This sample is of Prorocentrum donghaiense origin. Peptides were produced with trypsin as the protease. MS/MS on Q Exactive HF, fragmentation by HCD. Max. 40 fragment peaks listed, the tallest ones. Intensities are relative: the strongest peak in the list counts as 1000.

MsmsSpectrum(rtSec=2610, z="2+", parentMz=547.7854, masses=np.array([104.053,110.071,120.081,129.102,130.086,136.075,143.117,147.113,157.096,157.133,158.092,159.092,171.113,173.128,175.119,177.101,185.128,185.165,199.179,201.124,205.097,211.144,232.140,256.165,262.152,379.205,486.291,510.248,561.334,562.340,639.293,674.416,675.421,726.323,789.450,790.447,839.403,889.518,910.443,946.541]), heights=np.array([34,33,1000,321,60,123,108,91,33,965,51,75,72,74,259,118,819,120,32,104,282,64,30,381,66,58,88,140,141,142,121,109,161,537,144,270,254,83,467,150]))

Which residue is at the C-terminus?
Arginine [R].

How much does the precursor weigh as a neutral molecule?
Take the m/z, subtract 1.00728, multiply what remains by 2, and you get 1093.556 Da.

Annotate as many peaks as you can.
104.05 (M immonium); 120.08 (F immonium); 157.13 (a2+); 158.09 (y1-NH3+); 173.13 (int LS-CO); 175.12 (y1+); 177.10 (int FG-CO); 185.13 (b2+); 201.12 (int LS); 205.10 (int FG); 232.14 (y2+); 256.17 (b3+); 379.21 (y3+); 510.25 (y4+); 639.29 (y5+); 726.32 (y6+); 839.40 (y7+); 910.44 (y8+)

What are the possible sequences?
* ALALSEMFGR (99%)

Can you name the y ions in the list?
y1, y2, y3, y4, y5, y6, y7 and y8.

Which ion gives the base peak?
The peak at m/z 120.081 is the ion F immonium, which here means the immonium ion of phenylalanine.